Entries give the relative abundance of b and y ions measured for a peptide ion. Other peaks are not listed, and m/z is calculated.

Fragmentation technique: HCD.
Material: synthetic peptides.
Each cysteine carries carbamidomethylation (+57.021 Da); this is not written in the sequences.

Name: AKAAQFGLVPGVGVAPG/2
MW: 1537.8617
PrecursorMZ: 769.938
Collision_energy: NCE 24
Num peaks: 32
173.0921 100 y2+
200.1394 1 b2+
244.1292 29 y3+
271.1765 1 b3+
342.2136 1 b4+
343.1976 1 y4+
400.2191 2 y5+
470.2722 1 b5+
492.2873 1 b10++
499.2875 1 y6+
520.7980 1 b11++
570.3322 4 b12++
598.8430 17 b13++
617.3406 2 b6+
648.3771 22 b14++
653.3617 32 y8+
674.3621 1 b7+
683.8957 31 b15++
732.4221 1 b16++
752.4301 4 y9+
787.4461 6 b8+
886.5145 41 b9+
922.5356 1 y11+
983.5673 1 b10+
1040.5887 2 b11+
1069.6040 1 y12+
1139.6571 6 b12+
1196.6786 5 b13+
1197.6626 2 y13+
1268.6997 1 y14+
1295.7471 14 b14+
1366.7842 43 b15+